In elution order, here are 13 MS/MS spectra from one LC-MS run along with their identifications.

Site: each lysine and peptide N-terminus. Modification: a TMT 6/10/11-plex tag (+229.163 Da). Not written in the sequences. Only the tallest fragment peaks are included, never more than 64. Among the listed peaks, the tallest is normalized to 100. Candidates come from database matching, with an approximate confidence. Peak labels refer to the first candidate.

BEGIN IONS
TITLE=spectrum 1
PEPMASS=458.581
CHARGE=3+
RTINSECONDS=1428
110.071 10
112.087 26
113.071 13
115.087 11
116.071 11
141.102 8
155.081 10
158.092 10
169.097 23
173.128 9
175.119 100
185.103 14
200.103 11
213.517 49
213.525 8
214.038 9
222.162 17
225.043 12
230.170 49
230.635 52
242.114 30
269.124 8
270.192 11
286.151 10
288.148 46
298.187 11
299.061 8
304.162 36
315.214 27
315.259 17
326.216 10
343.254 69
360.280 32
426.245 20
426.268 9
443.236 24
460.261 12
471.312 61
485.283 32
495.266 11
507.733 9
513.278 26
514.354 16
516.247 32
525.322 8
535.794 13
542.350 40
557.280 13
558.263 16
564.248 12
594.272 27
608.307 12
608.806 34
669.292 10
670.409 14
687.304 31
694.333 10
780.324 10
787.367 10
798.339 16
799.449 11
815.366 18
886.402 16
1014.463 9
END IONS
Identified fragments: 112.087 = imm. R-NH3, 158.092 = y1-NH3, 175.119 = y1, 200.103 = internal QA, 230.170 = intact tag, 230.635 = y3++, 286.151 = y2-H2O, 288.148 = y4++, 304.162 = y2, 315.259 = a1, 343.254 = b1, 443.236 = y3-NH3, 460.261 = y3, 471.312 = b2, 507.733 = y8-NH3++, 514.354 = a3, 516.247 = y8++, 525.322 = b3-NH3, 535.794 = b7++, 542.350 = b3, 557.280 = y4-H2O, 558.263 = y4-NH3, 670.409 = b4, 687.304 = y5-NH3, 799.449 = b5, 815.366 = y6-NH3, 886.402 = y7-NH3, 1014.463 = y8-NH3
Best match: IQAQEDRER, probability 0.99
Calculated monoisotopic mass: 1372.7262 Da | Explained intensity: 57%

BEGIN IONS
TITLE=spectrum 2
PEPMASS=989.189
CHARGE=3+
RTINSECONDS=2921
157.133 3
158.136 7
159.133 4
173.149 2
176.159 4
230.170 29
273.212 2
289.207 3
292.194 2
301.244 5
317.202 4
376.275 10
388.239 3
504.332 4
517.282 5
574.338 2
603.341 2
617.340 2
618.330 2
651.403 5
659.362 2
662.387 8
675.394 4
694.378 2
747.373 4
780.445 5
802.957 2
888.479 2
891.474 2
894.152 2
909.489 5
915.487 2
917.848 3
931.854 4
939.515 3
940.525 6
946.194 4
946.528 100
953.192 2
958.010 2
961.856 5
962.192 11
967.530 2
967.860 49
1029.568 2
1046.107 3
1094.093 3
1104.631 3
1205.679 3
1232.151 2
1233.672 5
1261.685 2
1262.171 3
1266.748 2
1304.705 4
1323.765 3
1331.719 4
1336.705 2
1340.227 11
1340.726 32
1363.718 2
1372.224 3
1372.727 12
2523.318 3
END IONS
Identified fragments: 230.170 = intact tag, 289.207 = a1, 317.202 = b1, 376.275 = y1, 388.239 = b2, 504.332 = y2, 517.282 = b3, 617.340 = b7++, 618.330 = b4, 651.403 = y3, 747.373 = b5, 780.445 = y4, 891.474 = y5-H2O, 909.489 = y5, 967.860 = precursor-CH4SO+++, 1104.631 = b6, 1205.679 = a7, 1233.672 = b7, 1266.748 = y6
Best match: SAETEKEM[Oxidation]ATM[Oxidation]KEEFQK, probability 0.99
Calculated monoisotopic mass: 2964.5596 Da | Explained intensity: 34%

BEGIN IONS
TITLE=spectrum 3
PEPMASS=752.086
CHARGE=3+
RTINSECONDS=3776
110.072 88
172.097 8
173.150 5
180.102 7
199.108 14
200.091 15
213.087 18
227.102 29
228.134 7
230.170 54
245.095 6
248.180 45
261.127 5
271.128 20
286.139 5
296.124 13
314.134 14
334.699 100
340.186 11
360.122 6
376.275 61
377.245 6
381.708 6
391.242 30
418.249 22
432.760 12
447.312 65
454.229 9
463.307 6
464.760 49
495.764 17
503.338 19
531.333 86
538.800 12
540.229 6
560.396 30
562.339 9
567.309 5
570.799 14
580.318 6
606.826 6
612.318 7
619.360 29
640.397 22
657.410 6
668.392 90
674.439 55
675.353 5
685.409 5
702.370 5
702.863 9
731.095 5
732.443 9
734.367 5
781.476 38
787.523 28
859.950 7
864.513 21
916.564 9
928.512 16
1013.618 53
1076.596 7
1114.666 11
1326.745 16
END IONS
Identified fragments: 110.072 = imm. H, 199.108 = internal TP, 213.087 = internal PD, 227.102 = internal PE, 228.134 = internal IN, 230.170 = intact tag, 245.095 = internal M[Oxidation]P, 261.127 = internal IM[Oxidation], 296.124 = internal PDT-H2O, 314.134 = internal PDT, 334.699 = b4++, 340.186 = internal PEI, 360.122 = internal M[Oxidation]PD, 376.275 = y1, 391.242 = b5++, 418.249 = b2, 447.312 = y2, 454.229 = internal PEIN, 464.760 = b6++, 503.338 = a3, 531.333 = b3, 540.229 = internal PDTPE, 560.396 = y3, 567.309 = internal PEINL, 570.799 = b8++, 612.318 = b9-H2O++, 640.397 = a4, 657.410 = y4-NH3, 668.392 = b4, 674.439 = y4, 734.367 = b11++, 781.476 = b5, 787.523 = y5, 864.513 = b6-CH4SO, 916.564 = y6, 928.512 = b6, 1013.618 = y7, 1076.596 = b8-CH4SO, 1114.666 = y8, 1326.745 = y10
Best match: TSIHIM[Oxidation]PDTPEINLAK, probability 0.99
Calculated monoisotopic mass: 2253.2444 Da | Explained intensity: 82%

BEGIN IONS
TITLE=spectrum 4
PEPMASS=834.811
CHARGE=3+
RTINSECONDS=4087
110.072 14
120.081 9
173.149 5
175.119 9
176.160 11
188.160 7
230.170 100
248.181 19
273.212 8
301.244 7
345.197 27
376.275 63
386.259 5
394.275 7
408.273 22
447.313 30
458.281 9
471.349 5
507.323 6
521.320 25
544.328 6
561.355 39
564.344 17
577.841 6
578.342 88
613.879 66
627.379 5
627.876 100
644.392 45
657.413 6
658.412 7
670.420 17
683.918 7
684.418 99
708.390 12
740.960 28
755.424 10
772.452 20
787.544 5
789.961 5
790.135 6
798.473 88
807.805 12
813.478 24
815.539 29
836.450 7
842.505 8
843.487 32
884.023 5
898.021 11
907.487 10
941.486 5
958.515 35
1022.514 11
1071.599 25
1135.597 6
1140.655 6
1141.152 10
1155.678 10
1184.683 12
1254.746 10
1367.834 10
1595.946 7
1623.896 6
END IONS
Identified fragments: 230.170 = intact tag, 345.197 = b1, 376.275 = y1, 408.273 = b3++, 447.313 = y2, 458.281 = b2, 471.349 = internal LK, 521.320 = b5++, 544.328 = y3-NH3, 561.355 = y3, 578.342 = b6++, 627.876 = b7++, 644.392 = y4-CH4SO, 684.418 = b8++, 708.390 = y4, 740.960 = b9++, 772.452 = y5-CH4SO, 787.544 = a3, 789.961 = b10-NH3++, 798.473 = b10++, 813.478 = precursor-CH4SO+++, 815.539 = b3, 836.450 = y5, 843.487 = y6-CH4SO, 898.021 = b12++, 907.487 = y6, 958.515 = y7-CH4SO, 1022.514 = y7, 1071.599 = y8-CH4SO, 1135.597 = y8, 1155.678 = b6, 1184.683 = y9-CH4SO, 1254.746 = b7, 1367.834 = b8, 1595.946 = b10, 1623.896 = y13-CH4SO
Best match: DLKPENVLLDAQM[Oxidation]NAK, probability 0.99
Calculated monoisotopic mass: 2501.4132 Da | Explained intensity: 78%

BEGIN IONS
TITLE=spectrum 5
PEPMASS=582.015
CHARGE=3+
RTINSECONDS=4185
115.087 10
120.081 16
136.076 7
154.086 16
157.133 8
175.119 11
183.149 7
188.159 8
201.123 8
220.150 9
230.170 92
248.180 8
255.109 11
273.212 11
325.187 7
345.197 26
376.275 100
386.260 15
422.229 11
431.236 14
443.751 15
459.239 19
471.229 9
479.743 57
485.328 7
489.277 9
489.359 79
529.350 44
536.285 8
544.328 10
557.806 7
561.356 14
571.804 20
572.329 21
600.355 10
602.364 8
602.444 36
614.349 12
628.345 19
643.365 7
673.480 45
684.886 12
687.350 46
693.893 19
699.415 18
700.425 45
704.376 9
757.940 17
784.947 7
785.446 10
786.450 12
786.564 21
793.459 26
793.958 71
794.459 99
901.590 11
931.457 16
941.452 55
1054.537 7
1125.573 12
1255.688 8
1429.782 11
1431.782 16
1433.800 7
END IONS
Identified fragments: 230.170 = intact tag, 345.197 = b1, 376.275 = y1, 422.229 = b5++, 459.239 = b2, 471.229 = b6-NH3++, 479.743 = b6++, 489.359 = y2, 529.350 = y7++, 536.285 = b7++, 544.328 = a3, 571.804 = b8++, 572.329 = b3, 602.444 = y3, 628.345 = b9++, 673.480 = y4, 684.886 = b10++, 687.350 = b4, 700.425 = y10++, 786.564 = y5, 901.590 = y6, 941.452 = b6-NH3, 1054.537 = b7-NH3, 1125.573 = b8-NH3, 1255.688 = b9
Best match: DNLDRDIALLK, probability 0.99
Calculated monoisotopic mass: 1743.0296 Da | Explained intensity: 58%

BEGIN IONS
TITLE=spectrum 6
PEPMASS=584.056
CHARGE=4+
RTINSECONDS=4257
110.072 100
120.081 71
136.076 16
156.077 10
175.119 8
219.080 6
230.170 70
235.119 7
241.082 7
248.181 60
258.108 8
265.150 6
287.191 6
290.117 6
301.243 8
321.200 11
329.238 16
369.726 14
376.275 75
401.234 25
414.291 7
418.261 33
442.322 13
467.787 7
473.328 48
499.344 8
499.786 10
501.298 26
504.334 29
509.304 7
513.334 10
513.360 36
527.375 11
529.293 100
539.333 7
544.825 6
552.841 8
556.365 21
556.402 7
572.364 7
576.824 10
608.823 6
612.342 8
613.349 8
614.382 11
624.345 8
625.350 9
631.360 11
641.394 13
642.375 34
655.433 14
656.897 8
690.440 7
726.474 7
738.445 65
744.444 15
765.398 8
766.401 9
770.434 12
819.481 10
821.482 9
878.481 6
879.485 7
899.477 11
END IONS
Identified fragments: 110.072 = imm. H, 120.081 = imm. F, 219.080 = internal AM[Oxidation], 230.170 = intact tag, 235.119 = internal PH, 258.108 = internal QE, 287.191 = b1, 290.117 = internal AAM[Oxidation], 321.200 = y3++, 369.726 = y4++, 376.275 = y1, 401.234 = b2, 467.787 = y6-CH4SO++, 499.786 = y6++, 501.298 = a3, 504.334 = y2, 529.293 = b3, 576.824 = y8-CH4SO++, 608.823 = y8++, 614.382 = a4, 625.350 = b4-NH3, 641.394 = y3, 642.375 = b4, 738.445 = y4, 770.434 = b5, 821.482 = y5-CH4SO, 899.477 = b6
Best match: GNQLQEFAAM[Oxidation]LM[Oxidation]PHQK, probability 0.99
Calculated monoisotopic mass: 2332.2074 Da | Explained intensity: 61%

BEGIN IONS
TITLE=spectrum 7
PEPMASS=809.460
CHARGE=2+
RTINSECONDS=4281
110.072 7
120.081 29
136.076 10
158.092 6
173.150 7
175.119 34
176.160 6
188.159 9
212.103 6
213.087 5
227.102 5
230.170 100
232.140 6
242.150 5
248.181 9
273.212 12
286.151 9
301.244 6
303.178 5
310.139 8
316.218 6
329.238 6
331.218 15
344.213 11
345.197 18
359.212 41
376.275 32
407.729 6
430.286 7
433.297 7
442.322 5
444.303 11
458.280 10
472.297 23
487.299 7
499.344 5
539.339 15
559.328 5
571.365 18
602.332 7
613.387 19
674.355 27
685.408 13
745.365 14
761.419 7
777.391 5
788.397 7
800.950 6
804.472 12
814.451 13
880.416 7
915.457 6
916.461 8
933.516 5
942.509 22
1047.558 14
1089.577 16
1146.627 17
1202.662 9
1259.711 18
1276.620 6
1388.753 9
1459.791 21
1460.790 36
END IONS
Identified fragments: 120.081 = imm. F, 158.092 = y1-NH3, 175.119 = y1, 230.170 = intact tag, 286.151 = y2-NH3, 303.178 = y2, 331.218 = a1, 359.212 = b1, 444.303 = a2, 472.297 = b2, 571.365 = b3, 685.408 = b4, 800.950 = precursor-NH3++, 804.472 = y6, 814.451 = b5, 933.516 = y7, 942.509 = b6, 1047.558 = y8, 1089.577 = b7, 1146.627 = y9, 1202.662 = b8, 1259.711 = y10
Best match: EIVNEQFLLQR, probability 0.99
Calculated monoisotopic mass: 1616.9089 Da | Explained intensity: 51%

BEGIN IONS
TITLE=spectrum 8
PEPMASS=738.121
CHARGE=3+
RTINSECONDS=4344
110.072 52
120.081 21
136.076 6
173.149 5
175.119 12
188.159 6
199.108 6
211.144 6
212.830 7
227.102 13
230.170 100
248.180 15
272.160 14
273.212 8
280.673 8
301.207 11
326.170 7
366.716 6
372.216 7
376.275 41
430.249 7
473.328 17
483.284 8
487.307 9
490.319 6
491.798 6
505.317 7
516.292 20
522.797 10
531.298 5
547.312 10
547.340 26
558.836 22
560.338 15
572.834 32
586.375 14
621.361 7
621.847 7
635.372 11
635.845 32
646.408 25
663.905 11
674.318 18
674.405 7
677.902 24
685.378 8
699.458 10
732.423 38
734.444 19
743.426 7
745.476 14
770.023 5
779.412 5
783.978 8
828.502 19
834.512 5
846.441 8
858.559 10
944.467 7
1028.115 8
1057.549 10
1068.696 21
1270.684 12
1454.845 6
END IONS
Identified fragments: 230.170 = intact tag, 273.212 = a1, 301.207 = b1, 376.275 = y1, 430.249 = b2, 490.319 = y2, 516.292 = b5++, 531.298 = a3, 547.340 = y3, 572.834 = b6++, 586.375 = internal DKI, 621.361 = b7++, 646.408 = y4, 674.318 = b4, 677.902 = b8++, 734.444 = b9++, 745.476 = y5, 770.023 = y10++, 783.978 = b10++, 858.559 = y6, 1068.696 = y8
Best match: AEEDKIPLLVVGNK, probability 0.99
Calculated monoisotopic mass: 2211.3447 Da | Explained intensity: 45%

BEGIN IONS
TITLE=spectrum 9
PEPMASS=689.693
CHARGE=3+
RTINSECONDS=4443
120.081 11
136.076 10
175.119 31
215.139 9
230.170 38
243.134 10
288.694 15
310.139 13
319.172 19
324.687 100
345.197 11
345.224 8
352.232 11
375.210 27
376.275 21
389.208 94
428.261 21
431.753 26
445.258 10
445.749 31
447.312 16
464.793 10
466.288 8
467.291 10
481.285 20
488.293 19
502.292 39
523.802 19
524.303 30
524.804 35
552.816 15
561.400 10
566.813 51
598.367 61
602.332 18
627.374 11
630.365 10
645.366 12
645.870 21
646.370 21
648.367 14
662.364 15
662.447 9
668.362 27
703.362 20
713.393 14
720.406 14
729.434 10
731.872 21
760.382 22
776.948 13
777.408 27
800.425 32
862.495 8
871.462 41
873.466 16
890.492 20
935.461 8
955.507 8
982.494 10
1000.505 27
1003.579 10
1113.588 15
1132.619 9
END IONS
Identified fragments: 120.081 = imm. F, 175.119 = y1, 215.139 = internal EI-CO, 230.170 = intact tag, 243.134 = internal EI, 324.687 = b3++, 345.224 = y3, 389.208 = b4++, 428.261 = y4-CH4SO, 445.749 = b5++, 502.292 = b6++, 566.813 = b7++, 598.367 = y6-CH4SO, 602.332 = b8++, 648.367 = b3, 662.364 = y6, 668.362 = precursor-CH4SO+++, 703.362 = b10++, 713.393 = y7-CH4SO, 731.872 = b11++, 760.382 = b4-NH3, 777.408 = b4, 800.425 = y8-CH4SO, 862.495 = a5, 871.462 = y9-CH4SO, 873.466 = b5-NH3, 890.492 = b5, 935.461 = y9, 1000.505 = y10-CH4SO, 1003.579 = b6, 1113.588 = y11-CH4SO, 1132.619 = b7
Best match: RFDEILEASDGIM[Oxidation]VAR, probability 0.99
Calculated monoisotopic mass: 2066.0669 Da | Explained intensity: 64%

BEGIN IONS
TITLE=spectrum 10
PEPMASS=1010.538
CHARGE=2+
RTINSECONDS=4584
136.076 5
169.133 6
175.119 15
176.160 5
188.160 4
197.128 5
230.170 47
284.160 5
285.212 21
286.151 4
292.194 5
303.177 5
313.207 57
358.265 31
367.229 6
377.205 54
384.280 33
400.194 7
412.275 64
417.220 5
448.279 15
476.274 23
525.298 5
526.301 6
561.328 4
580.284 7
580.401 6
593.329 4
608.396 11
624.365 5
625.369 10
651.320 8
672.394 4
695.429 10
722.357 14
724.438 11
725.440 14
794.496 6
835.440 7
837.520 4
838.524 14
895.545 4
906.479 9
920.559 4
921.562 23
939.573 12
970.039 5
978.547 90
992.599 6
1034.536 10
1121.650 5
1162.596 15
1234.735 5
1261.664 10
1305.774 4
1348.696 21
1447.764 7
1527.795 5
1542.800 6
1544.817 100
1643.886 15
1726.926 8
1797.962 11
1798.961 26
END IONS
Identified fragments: 136.076 = imm. Y, 175.119 = y1, 230.170 = intact tag, 284.160 = internal PVS, 286.151 = y2-NH3, 303.177 = y2, 377.205 = b1, 400.194 = y3-NH3, 412.275 = b2-CH4SO, 417.220 = y3, 448.279 = a2, 476.274 = b2, 580.284 = y4, 608.396 = b4-CH4SO, 651.320 = y5, 672.394 = b4, 695.429 = b5-CH4SO, 722.357 = y6, 794.496 = b6-CH4SO, 835.440 = y7, 906.479 = y8, 978.547 = precursor-CH4SO++, 1034.536 = y9, 1121.650 = b9-CH4SO, 1162.596 = y10, 1234.735 = b10-CH4SO, 1261.664 = y11, 1305.774 = b11-CH4SO, 1348.696 = y12, 1447.764 = y13, 1527.795 = y14-NH3, 1544.817 = y14, 1643.886 = y15
Best match: M[Oxidation]VPVSVQQALAAYNQR, probability 0.99
Calculated monoisotopic mass: 2019.0774 Da | Explained intensity: 63%

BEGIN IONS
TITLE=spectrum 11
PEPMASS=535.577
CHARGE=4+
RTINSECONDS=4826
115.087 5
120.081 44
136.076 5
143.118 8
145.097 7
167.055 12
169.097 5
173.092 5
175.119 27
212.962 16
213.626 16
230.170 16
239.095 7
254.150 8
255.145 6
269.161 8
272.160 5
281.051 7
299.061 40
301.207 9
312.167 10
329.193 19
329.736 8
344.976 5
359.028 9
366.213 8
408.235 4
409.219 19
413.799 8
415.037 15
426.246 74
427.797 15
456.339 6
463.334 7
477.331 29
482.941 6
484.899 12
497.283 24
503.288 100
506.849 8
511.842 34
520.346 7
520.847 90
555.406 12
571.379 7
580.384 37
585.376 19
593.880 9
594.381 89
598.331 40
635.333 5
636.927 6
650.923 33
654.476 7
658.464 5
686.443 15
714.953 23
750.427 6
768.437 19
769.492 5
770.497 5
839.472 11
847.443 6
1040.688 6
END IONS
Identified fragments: 120.081 = imm. F, 145.097 = internal TA-CO, 169.097 = internal AP, 173.092 = internal TA, 175.119 = y1, 213.626 = y4++, 230.170 = intact tag, 254.150 = internal GLT-H2O, 272.160 = internal GLT, 301.207 = b1, 312.167 = y3-NH3, 329.193 = y3, 329.736 = b2++, 408.235 = y4-H2O, 409.219 = y4-NH3, 426.246 = y4, 427.797 = b4++, 477.331 = b5++, 497.283 = y5, 511.842 = b6-H2O++, 520.847 = b6++, 585.376 = b7-H2O++, 594.381 = b7++, 598.331 = y6, 650.923 = b8++, 658.464 = b2, 686.443 = b9++, 714.953 = b10++, 750.427 = y8-H2O, 768.437 = y8, 839.472 = y9, 1040.688 = b6
Best match: AKPVVSFIAGLTAPPGR, probability 0.99
Calculated monoisotopic mass: 2138.2981 Da | Explained intensity: 65%

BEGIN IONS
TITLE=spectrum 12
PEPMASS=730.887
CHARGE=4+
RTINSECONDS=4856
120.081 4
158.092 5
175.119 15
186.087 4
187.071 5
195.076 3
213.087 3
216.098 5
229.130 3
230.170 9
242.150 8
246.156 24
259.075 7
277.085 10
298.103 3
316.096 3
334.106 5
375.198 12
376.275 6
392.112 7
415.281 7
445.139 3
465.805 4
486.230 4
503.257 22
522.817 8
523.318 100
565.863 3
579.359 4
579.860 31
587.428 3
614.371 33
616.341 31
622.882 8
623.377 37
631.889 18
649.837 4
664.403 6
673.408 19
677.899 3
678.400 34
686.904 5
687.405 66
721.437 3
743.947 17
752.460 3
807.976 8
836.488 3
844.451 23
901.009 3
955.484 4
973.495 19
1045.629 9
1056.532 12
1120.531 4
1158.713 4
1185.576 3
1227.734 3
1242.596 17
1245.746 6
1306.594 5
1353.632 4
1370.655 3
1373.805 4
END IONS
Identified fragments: 158.092 = y1-NH3, 175.119 = y1, 186.087 = internal QG, 187.071 = internal GE, 216.098 = internal SQ, 229.130 = y2-NH3, 230.170 = intact tag, 242.150 = internal QL, 246.156 = y2, 259.075 = internal EM[Oxidation]-H2O, 277.085 = internal EM[Oxidation], 316.096 = internal GEM[Oxidation]-H2O, 334.106 = internal GEM[Oxidation], 375.198 = y3, 392.112 = internal M[Oxidation]ED, 415.281 = b3++, 465.805 = b4++, 486.230 = y4-NH3, 503.257 = y4, 523.318 = b5++, 579.860 = b6++, 587.428 = b1, 614.371 = b7-H2O++, 616.341 = y5, 623.377 = b7++, 678.400 = b8-H2O++, 687.405 = b8++, 743.947 = b9++, 807.976 = b10++, 836.488 = b11++, 844.451 = y7, 901.009 = b12++, 955.484 = y8-H2O, 973.495 = y8, 1045.629 = b5, 1056.532 = y9-CH4SO, 1120.531 = y9, 1158.713 = b6, 1185.576 = y10-CH4SO, 1227.734 = b7-H2O, 1242.596 = y11-CH4SO, 1245.746 = b7, 1306.594 = y11, 1370.655 = y12-CH4SO, 1373.805 = b8
Best match: KLETDISQLQGEM[Oxidation]EDILQEAR, probability 0.99
Calculated monoisotopic mass: 2919.5265 Da | Explained intensity: 85%

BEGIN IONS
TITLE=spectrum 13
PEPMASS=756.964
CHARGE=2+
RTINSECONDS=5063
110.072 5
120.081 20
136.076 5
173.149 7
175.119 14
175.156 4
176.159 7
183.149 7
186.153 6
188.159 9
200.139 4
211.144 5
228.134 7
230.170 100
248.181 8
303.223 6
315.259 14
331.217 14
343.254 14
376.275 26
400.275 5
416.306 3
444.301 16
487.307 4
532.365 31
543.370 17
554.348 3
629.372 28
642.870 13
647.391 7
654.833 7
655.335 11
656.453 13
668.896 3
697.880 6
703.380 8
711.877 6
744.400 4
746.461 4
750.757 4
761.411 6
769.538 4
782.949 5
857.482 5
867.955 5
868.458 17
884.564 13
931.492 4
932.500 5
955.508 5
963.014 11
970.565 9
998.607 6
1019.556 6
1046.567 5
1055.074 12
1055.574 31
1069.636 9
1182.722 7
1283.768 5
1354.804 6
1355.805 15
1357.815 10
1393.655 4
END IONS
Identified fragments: 175.119 = y1, 230.170 = intact tag, 303.223 = a1, 331.217 = b1, 416.306 = a2, 444.301 = b2, 543.370 = b3, 629.372 = y5, 656.453 = b4, 744.400 = y6, 769.538 = b5, 857.482 = y7, 884.564 = b6, 970.565 = y8, 998.607 = b7, 1069.636 = y9, 1182.722 = y10
Best match: TLVLLDNLNLR, probability 0.99
Calculated monoisotopic mass: 1511.9238 Da | Explained intensity: 39%

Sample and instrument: Source species: Equus caballus. Sample conditions: strain: Warmblood; material: gluteus medius muscle; mixed groups: myofibrillar myopathy and control horses in one TMT10 set; extract: RIPA buffer protein extract, tryptic peptides. Proteolytic enzyme: trypsin. Instrument: Q Exactive HF.